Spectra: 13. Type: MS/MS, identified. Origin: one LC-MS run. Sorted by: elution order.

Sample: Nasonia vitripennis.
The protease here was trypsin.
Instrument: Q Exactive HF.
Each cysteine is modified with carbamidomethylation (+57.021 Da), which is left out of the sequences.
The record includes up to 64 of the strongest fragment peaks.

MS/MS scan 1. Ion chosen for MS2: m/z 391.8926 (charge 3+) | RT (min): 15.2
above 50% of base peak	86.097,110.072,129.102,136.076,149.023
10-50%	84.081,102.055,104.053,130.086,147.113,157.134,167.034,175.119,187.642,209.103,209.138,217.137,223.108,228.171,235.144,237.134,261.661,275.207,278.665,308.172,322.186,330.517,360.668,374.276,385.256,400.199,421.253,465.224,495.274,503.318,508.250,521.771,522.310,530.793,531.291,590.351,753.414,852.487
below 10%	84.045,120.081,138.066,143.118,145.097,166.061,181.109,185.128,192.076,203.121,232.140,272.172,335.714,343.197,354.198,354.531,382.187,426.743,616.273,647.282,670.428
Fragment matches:
- 84.05: Imm-E-H2O
- 84.08: Imm-K-NH3
- 86.10: Imm-L/I
- 102.06: Imm-E
- 110.07: Imm-H
- 129.10: y1-H2O
- 130.09: y1-NH3
- 136.08: Imm-Y
- 147.11: y1
- 157.13: a2
- 181.11: int(AH-CO)
- 185.13: b2
- 187.64: y3++
- 209.10: int(AH)
- 209.14: int(HV-CO)
- 228.17: int(VK)
- 237.13: int(HV)
- 275.21: y2
- 308.17: int(AHV)
- 322.19: b3
- 330.52: y8+++
- 354.20: y9+++
- 354.53: y9+++ isotope
- 374.28: y3
- 400.20: int(HVY)
- 421.25: b4
- 426.74: y7++
- 495.27: y8++
- 503.32: y4
- 530.79: y9++
- 531.29: y9++ isotope
- 590.35: y5
- 753.41: y6
- 852.49: y7
Interpretation: LAHVYSEVKK (prob. 99%)
Chemical formula: C54H88N14O15; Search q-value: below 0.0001; From protein: ATP synthase subunit b (100124008, A0A7M6UW33); Species: Nasonia vitripennis; Residues whose order the peaks leave open: none

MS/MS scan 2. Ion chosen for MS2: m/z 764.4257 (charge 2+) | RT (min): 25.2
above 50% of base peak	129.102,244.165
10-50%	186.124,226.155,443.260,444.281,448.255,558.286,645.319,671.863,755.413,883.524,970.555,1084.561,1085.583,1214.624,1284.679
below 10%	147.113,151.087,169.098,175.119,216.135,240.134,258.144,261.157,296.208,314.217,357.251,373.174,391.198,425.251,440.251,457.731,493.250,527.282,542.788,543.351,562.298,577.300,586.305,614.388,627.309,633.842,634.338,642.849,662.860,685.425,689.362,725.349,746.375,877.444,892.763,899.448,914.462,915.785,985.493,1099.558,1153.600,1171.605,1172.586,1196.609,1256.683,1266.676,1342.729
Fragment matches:
- 129.10: y1-H2O
- 147.11: y1
- 169.10: b2-NH3
- 186.12: b2
- 226.16: y2-H2O
- 240.13: int(KE-H2O)
- 244.17: y2
- 258.14: int(KE)
- 296.21: b3-H2O
- 314.22: b3
- 357.25: y3
- 373.17: int(KED)
- 425.25: b4-H2O
- 440.25: int(PTAAV)
- 443.26: b4
- 444.28: y4
- 457.73: b9++
- 493.25: b10++
- 527.28: int(PTAAVS)
- 542.79: b11++
- 543.35: y5
- 558.29: b5
- 577.30: b12-H2O++
- 586.31: b12++
- 614.39: y6
- 627.31: b6-H2O
- 633.84: b13-H2O++
- 634.34: b13-H2O++ isotope
- 642.85: b13++
- 645.32: b6
- 662.86: y13-H2O++
- 671.86: y13++
- 685.43: y7
- 725.35: b7-NH3
- 755.41: precursor-H2O++
- 883.52: y9
- 914.46: b9
- 970.56: y10
- 985.49: b10
- 1084.56: b11
- 1085.58: y11
- 1171.61: b12
- 1196.61: y12-H2O
- 1214.62: y12
- 1256.68: a13
- 1266.68: b13-H2O
- 1284.68: b13
- 1342.73: y13
Interpretation: GKKEDSPTAAVSLPK (prob. 99%)
Chemical formula: C66H114N18O23; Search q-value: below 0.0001; From protein: Apolipophorins (100120378, A0A7M7G5E8); Species: Nasonia vitripennis; Residues whose order the peaks leave open: G1-K2, P7-T8

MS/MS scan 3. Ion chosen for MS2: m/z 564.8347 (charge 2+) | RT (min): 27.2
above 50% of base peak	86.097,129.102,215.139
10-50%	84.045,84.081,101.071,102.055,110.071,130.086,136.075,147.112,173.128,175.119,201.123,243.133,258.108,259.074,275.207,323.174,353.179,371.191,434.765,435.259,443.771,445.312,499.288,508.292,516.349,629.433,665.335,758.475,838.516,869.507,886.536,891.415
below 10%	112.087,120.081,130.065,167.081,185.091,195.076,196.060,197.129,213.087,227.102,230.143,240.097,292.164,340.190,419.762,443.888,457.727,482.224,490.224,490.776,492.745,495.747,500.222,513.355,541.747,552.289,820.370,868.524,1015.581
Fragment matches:
- 84.05: Imm-E-H2O
- 84.08: Imm-K-NH3
- 86.10: Imm-L/I
- 101.07: Imm-Q
- 102.06: Imm-E
- 129.10: y1-H2O
- 130.09: y1-NH3
- 147.11: y1
- 215.14: a2
- 240.10: int(EQ-H2O)
- 243.13: b2
- 258.11: int(EQ)
- 275.21: y2
- 353.18: b3-H2O
- 371.19: b3
- 434.77: y8-H2O++
- 435.26: y8-NH3++
- 443.77: y8++
- 445.31: y4
- 482.22: b4-H2O
- 499.29: y9-H2O++
- 508.29: y9++
- 516.35: y5
- 629.43: y6
- 758.48: y7
- 868.52: y8-H2O
- 869.51: y8-NH3
- 886.54: y8
- 1015.58: y9
Interpretation: LEQEIAGLKK (prob. 99%)
Chemical formula: C50H89N13O16; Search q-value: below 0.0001; Residues whose order the peaks leave open: G7-L8

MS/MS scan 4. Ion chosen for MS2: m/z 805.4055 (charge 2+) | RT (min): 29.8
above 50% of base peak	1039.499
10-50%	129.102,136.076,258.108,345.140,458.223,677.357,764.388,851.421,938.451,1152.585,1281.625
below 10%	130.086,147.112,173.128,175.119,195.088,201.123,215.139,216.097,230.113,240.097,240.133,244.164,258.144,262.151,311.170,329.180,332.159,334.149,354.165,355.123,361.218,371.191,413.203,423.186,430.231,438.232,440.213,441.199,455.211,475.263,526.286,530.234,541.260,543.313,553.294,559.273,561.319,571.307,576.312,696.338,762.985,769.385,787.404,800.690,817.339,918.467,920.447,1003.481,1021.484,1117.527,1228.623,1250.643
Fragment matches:
- 173.13: a2
- 175.12: y1
- 201.12: b2
- 215.14: int(IT)
- 216.10: int(SQ)
- 230.11: int(QE-CO)
- 240.10: int(QE-H2O)
- 258.11: int(QE)
- 262.15: y2
- 311.17: b3-H2O
- 329.18: b3
- 345.14: int(SQE)
- 361.22: y3
- 371.19: int(QEI)
- 430.23: a4
- 440.21: b4-H2O
- 441.20: b4-NH3
- 458.22: b4
- 475.26: y4
- 543.31: a5
- 553.29: b5-H2O
- 571.31: b5
- 576.31: y5
- 677.36: y6
- 696.34: y13-H2O++
- 764.39: y7
- 851.42: y8
- 920.45: y9-H2O
- 938.45: y9
- 1021.48: y10-H2O
- 1039.50: y10
- 1117.53: b11-H2O
- 1152.59: y11
- 1281.63: y12
Interpretation: LSQEITSSSTTNVSR (prob. 99%)
Chemical formula: C64H112N20O28; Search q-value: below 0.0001; From protein: Talin-1 (A0A7M7H5R8); Species: Nasonia vitripennis; Residues whose order the peaks leave open: L1-S2

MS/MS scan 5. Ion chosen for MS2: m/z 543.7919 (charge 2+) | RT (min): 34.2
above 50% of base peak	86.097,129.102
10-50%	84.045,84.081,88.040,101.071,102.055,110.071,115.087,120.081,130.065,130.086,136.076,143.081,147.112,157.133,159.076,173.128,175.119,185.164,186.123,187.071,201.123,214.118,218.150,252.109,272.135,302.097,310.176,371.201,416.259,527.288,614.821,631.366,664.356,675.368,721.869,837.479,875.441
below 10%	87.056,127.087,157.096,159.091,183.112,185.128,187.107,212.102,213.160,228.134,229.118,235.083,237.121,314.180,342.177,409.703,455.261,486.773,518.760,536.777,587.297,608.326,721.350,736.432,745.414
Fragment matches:
- 84.05: Imm-E-H2O
- 84.08: Imm-K-NH3
- 86.10: Imm-L/I
- 87.06: a1
- 101.07: Imm-Q
- 102.06: Imm-E
- 129.10: y1-H2O
- 130.09: y1-NH3
- 147.11: y1
- 201.12: y2-NH3
- 212.10: b2
- 218.15: y2
- 486.77: y9++
- 675.37: y6
Interpretation: NPSISLQEAK (prob. 99%)
Chemical formula: C46H79N13O17; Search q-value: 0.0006; From protein: Uncharacterized protein (A0A7M7J117); Species: Nasonia vitripennis; Residues whose order the peaks leave open: S3-I4, S5-E8

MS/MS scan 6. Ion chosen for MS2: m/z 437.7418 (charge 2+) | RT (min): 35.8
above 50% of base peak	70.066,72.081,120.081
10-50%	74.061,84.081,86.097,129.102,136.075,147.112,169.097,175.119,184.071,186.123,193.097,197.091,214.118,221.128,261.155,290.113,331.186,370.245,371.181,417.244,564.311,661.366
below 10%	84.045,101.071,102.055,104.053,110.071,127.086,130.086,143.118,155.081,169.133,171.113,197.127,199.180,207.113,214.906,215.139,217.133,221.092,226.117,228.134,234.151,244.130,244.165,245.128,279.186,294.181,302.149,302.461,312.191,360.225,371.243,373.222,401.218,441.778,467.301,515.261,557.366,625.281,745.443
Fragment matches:
- 70.07: Imm-P
- 72.08: Imm-V
- 84.08: Imm-K-NH3
- 120.08: Imm-F
- 129.10: y1-H2O
- 130.09: y1-NH3
- 147.11: y1
- 186.12: a2
- 197.09: b2-NH3
- 214.12: b2
- 217.13: int(PF-CO)
- 244.13: y2-NH3
- 245.13: int(PF)
- 261.16: y2
- 302.15: int(PFG)
- 331.19: y6++
- 360.23: y3
- 401.22: int(PFGV)
- 417.24: y4
- 515.26: b5
- 564.31: y5
- 661.37: y6
Interpretation: VNPFGVNK (prob. 99%)
Chemical formula: C40H63N11O11; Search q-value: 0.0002; From protein: Calcium-transporting ATPase (100113791, A0A7M7T782); Species: Nasonia vitripennis; Residues whose order the peaks leave open: V1-N2

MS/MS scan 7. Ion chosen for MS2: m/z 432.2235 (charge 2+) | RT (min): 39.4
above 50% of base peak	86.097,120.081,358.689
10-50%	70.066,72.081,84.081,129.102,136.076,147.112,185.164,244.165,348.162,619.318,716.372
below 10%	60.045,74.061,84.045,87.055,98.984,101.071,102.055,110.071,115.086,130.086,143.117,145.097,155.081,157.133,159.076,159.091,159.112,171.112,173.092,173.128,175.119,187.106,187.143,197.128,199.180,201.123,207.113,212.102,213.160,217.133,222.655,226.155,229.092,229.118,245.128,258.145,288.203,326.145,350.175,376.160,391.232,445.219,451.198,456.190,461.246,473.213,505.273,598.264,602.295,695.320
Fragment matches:
- 70.07: Imm-P
- 84.08: Imm-K-NH3
- 87.06: Imm-N
- 120.08: Imm-F
- 129.10: y1-H2O
- 130.09: y1-NH3
- 147.11: y1
- 212.10: int(PN)
- 217.13: a2
- 226.16: y2-H2O
- 229.09: int(NN)
- 244.17: y2
- 245.13: b2
- 326.15: int(PNN)
- 350.18: y6-NH3++
- 358.69: y6++
- 376.16: int(NNF)
- 391.23: y3
- 445.22: a4
- 456.19: b4-NH3
- 473.21: b4
- 505.27: y4
- 602.30: y5-NH3
- 619.32: y5
- 716.37: y6
Interpretation: FPNNFPK (prob. 99%)
Chemical formula: C42H58N10O10; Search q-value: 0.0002; From protein: Contactin (A0A7M7Q6K3); Species: Nasonia vitripennis; Residues whose order the peaks leave open: none

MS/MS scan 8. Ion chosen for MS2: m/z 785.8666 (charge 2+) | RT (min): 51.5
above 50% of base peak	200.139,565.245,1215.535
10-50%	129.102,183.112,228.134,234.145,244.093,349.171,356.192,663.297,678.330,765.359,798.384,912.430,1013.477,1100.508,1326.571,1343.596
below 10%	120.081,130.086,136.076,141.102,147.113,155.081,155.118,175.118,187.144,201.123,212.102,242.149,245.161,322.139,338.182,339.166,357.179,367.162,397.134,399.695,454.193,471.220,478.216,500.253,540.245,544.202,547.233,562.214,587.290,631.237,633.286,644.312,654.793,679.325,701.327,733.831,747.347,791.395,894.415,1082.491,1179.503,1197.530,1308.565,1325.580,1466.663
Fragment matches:
- 120.08: Imm-F
- 129.10: y1-H2O
- 130.09: y1-NH3
- 147.11: y1
- 183.11: int(SI-H2O)
- 200.14: a2
- 201.12: int(SI)
- 228.13: b2
- 234.15: y2
- 242.15: int(LQ)
- 244.09: int(QD)
- 338.18: b3-H2O
- 339.17: b3-NH3
- 349.17: y3
- 356.19: b3
- 357.18: int(LQD)
- 454.19: b4-NH3
- 471.22: b4
- 478.22: y4
- 540.25: b5-H2O
- 547.23: y5-H2O
- 565.25: y5
- 663.30: y12-H2O++
- 678.33: y6
- 747.35: y7-H2O
- 765.36: y7
- 894.42: y8-H2O
- 912.43: y8
- 1013.48: y9
- 1082.49: y10-H2O
- 1100.51: y10
- 1197.53: y11-H2O
- 1215.54: y11
- 1325.58: y12-H2O
- 1326.57: y12-NH3
- 1343.60: y12
Interpretation: NLQDSTFSISEDSK (prob. 99%)
Chemical formula: C65H103N17O28; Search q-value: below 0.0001; Residues whose order the peaks leave open: N1-L2

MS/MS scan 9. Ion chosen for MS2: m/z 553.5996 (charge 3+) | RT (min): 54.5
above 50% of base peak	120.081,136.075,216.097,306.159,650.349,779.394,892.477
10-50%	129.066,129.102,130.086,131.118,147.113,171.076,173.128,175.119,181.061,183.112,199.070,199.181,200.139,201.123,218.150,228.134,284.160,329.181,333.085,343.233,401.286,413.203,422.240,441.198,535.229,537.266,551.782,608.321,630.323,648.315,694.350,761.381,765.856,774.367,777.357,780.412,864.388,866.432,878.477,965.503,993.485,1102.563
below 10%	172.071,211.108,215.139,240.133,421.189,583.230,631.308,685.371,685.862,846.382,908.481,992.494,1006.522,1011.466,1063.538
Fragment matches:
- 120.08: Imm-F
- 136.08: Imm-Y
- 175.12: y1
- 240.13: b2-H2O
- 306.16: y2
- 421.19: y3
- 535.23: y4
- 630.32: b5-H2O
- 631.31: b5-NH3
- 648.32: y5
- 777.36: y6
- 846.38: y7-H2O
- 864.39: y7
Interpretation: EKVQYFSELNDMR (prob. 99%)
Chemical formula: C72H111N19O24S; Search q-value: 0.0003; Residues whose order the peaks leave open: E1-F6
Further peaks fit a co-eluting peptide: TNLEIDGFAK (2+, m/z 554.29): y1 147.11, b2 216.10, y2 218.15, b3 329.18, y4 422.24, y5 537.27, y6 650.35, y7 779.39, y8 892.48, y9 1006.52

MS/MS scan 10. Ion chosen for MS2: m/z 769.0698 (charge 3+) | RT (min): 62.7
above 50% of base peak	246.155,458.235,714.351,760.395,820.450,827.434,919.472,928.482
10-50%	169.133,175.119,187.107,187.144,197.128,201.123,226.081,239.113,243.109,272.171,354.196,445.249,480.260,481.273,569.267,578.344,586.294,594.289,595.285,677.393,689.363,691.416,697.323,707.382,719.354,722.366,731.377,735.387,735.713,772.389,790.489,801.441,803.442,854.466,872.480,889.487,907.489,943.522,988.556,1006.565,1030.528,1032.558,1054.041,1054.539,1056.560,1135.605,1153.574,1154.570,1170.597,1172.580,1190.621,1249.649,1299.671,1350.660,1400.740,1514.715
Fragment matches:
- 175.12: y1
- 187.11: int(SV)
- 201.12: int(LS)
- 239.11: b2
- 243.11: int(QN)
- 246.16: y2
- 354.20: b6++
- 445.25: b8-H2O++
- 458.24: y4
- 480.26: b4
- 569.27: y5-NH3
- 586.29: y5
- 689.36: b12++
- 697.32: y6-NH3
- 707.38: b6
- 714.35: y6
- 731.38: b13-NH3++
- 803.44: b7-NH3
- 827.43: y7
- 889.49: b8-H2O
- 907.49: b8
- 928.48: y8
- 988.56: b9-H2O
- 1006.57: b9
- 1030.53: b18++
- 1135.61: b10
- 1170.60: y10
- 1249.65: b11
Interpretation: HTLQNLLSVENQTLQQPDAR (prob. 99%)
Chemical formula: C97H161N31O34; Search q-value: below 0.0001; Residues whose order the peaks leave open: H1-T2, L3-Q4, N5-L6, L7-S8, P17-D18

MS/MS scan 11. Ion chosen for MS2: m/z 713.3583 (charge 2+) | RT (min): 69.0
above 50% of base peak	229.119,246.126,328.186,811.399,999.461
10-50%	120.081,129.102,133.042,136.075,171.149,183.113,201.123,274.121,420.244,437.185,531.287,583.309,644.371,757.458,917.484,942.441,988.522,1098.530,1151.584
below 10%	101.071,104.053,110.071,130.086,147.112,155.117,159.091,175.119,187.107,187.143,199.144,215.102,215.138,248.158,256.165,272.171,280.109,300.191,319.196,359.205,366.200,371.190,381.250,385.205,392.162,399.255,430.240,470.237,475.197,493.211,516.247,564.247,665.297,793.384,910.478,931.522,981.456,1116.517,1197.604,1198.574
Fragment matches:
- 104.05: Imm-M
- 129.10: y1-H2O
- 130.09: y1-NH3
- 136.08: Imm-Y
- 147.11: y1
- 171.15: int(VV-CO)
- 187.11: int(DV-CO)
- 199.14: int(VV)
- 201.12: a2
- 215.10: int(DV)
- 229.12: b2
- 248.16: y2
- 256.17: int(VVG)
- 300.19: a3
- 319.20: y3
- 328.19: b3
- 371.19: int(DVVG)
- 392.16: int(PMY)
- 420.24: y4
- 493.21: int(PMYT)
- 564.25: int(PMYTA)
- 583.31: y5
- 665.30: int(PMYTAT)
- 793.38: y7-H2O
- 811.40: y7
- 942.44: y8
- 981.46: y9-H2O
- 999.46: y9
- 1098.53: y10
- 1197.60: y11
Interpretation: LDVVGMPMYTATK (prob. 99%)
Chemical formula: C63H104N14O19S2; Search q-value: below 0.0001; Residues whose order the peaks leave open: L1-D2, P7-M8
Further peaks fit a co-eluting peptide: CLYACLLTASPR (2+, m/z 712.85): y1 175.12, y2 272.17, b2 274.12, y3 359.21, y4 430.24, b3 437.19, y5 531.29, y6 644.37, y7 757.46, y8 917.48, y9 988.52, y10 1151.58

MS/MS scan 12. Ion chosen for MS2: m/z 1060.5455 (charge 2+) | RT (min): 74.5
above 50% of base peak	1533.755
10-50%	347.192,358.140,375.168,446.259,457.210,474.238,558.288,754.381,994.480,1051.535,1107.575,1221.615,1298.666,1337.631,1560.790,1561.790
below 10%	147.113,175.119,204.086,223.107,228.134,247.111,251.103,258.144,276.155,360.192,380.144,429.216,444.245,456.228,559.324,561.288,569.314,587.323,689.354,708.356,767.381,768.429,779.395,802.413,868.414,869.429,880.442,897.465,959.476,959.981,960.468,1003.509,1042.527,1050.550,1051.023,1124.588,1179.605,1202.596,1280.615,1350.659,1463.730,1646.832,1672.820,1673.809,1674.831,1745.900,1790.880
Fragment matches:
- 175.12: y1
- 228.13: b2
- 247.11: int(VM(+15.99))
- 358.14: b3-NH3
- 360.19: int(M(+15.99)VI)
- 375.17: b3
- 456.23: b4-H2O
- 457.21: b4-NH3
- 474.24: b4
- 559.32: a5
- 569.31: b5-H2O
- 587.32: b5
- 767.38: y14++
- 868.41: y7
- 1051.54: precursor-H2O++
- 1280.62: y11
- 1337.63: y12
- 1533.76: y14
- 1646.83: y15
- 1745.90: y16
Interpretation: QVM(+15.99)VIPVGPSLDEYATQTR (prob. 90%)
Chemical formula: C92H150N24O31S; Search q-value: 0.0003; Residues whose order the peaks leave open: Q1-V2, P6-V7, P9-D12, E13-T18
Further peaks fit a co-eluting peptide: LSKDNPLENLNTAFDVAEK (2+, m/z 1059.54): y1 147.11, y2 276.16, y3 347.19, b4 444.25, y4 446.26, b5 558.29, y5 561.29, y6 708.36, b7 768.43, y7 779.40, y8 880.44, b8 897.47, y9 994.48, b10 1124.59, y11 1221.62, y12 1350.66, y13 1463.73, y14 1560.79, b15 1672.82, y15 1674.83

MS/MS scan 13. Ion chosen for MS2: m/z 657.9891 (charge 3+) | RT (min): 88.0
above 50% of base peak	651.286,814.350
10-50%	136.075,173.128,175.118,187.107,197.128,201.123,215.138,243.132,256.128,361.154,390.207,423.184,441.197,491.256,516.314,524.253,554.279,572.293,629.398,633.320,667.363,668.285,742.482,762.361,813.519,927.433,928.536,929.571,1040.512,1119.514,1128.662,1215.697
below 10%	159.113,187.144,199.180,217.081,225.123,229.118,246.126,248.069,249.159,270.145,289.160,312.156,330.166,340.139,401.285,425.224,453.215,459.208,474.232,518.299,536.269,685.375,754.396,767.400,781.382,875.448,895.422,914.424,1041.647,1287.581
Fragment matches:
- 136.08: Imm-Y
- 173.13: int(LS-CO)
- 175.12: y1
- 201.12: int(LS)
- 215.14: a2
- 217.08: int(DT)
- 225.12: b2-H2O
- 229.12: int(ID)
- 243.13: b2
- 248.07: int(SC)
- 289.16: y2
- 330.17: a3
- 361.15: int(LSC)
- 390.21: y3
- 441.20: b4-H2O
- 459.21: b4
- 474.23: y4-NH3
- 491.26: y4
- 554.28: b5-H2O
- 572.29: b5
- 651.29: y5
- 667.36: b6-H2O
- 685.38: b6
- 754.40: b7-H2O
- 814.35: y6
- 914.42: b8-H2O
- 927.43: y7
- 1040.51: y8
- 1287.58: y10
Interpretation: EIDTILSCLLYCTTNR (prob. 99%)
Chemical formula: C83H138N22O29S2; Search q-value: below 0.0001; From protein: UNC-45/Cro1/She4 central domain-containing protein (A0A7M7G5Z9); Species: Nasonia vitripennis; Residues whose order the peaks leave open: E1-I2, D3-T4, S7-C8
Further peaks fit a co-eluting peptide: VSSLDAILDIIR (2+, m/z 657.89): b2 187.11, y3 401.29, y4 516.31, y5 629.40, y6 742.48, y7 813.52, y10 1128.66, y11 1215.70